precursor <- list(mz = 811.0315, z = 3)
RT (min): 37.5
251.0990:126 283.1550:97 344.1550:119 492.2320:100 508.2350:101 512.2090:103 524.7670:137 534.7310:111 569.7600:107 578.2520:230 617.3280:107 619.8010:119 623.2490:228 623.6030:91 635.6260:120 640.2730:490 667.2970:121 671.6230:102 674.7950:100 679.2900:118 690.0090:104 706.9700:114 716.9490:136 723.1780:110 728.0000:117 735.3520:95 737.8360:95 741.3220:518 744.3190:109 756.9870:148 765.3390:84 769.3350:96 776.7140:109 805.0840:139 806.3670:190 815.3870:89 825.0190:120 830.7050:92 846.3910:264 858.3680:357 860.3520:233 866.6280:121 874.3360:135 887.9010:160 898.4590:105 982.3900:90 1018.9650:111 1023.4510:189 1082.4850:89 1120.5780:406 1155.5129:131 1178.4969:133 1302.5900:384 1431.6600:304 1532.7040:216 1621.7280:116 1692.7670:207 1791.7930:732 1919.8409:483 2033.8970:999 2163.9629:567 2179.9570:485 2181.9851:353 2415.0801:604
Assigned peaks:
| m/z | ion |
|---|---|
| 492.2320 | y4 |
| 744.3190 | y6 +HD |
| 858.3680 | y8 +GG |
| 1155.5129 | y11 +PTV |
| 1302.5900 | y12 +F |
| 1431.6600 | y13 +E |
| 1532.7040 | y14 +T |
| 1791.7930 | y17 +TAS |
| 1919.8409 | y18 +Q |
| 2033.8970 | y19 +N |
| 251.0990 | b2 +SY |
| 512.2090 | b4 +FN |
| 640.2730 | b5 +Q |
| 741.3220 | b6 +T |
| 569.7600 | y11-NH3²⁺ |
| 887.9010 | y17-NH3²⁺ |
| 2163.9629 | y20-NH3 |
| 1082.4850 | y20-NH3²⁺ |
| 623.2490 | b5-NH3 |
| 344.1550 | internal-NQT |
Peptide: SYFNQTASTEFPTVGGHDAMDR [very high, 99%]
Monoisotopic mass: 2430.0546 Da
Protein: Outer membrane protein beta-barrel domain-containing protein (BKM63_07515, A0A1J7CAI1)
Neutral mass: 2430.073 Da
Cleavage: one end was not made by the enzyme

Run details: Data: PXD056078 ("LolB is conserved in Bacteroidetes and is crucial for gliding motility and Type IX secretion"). The sample under study is from Flavobacterium johnsoniae. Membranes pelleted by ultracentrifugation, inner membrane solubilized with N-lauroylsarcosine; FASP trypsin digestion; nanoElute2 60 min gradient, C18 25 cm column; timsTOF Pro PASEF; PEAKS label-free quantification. Peptides were produced with trypsin as the protease. The instrument was timsTOF Pro.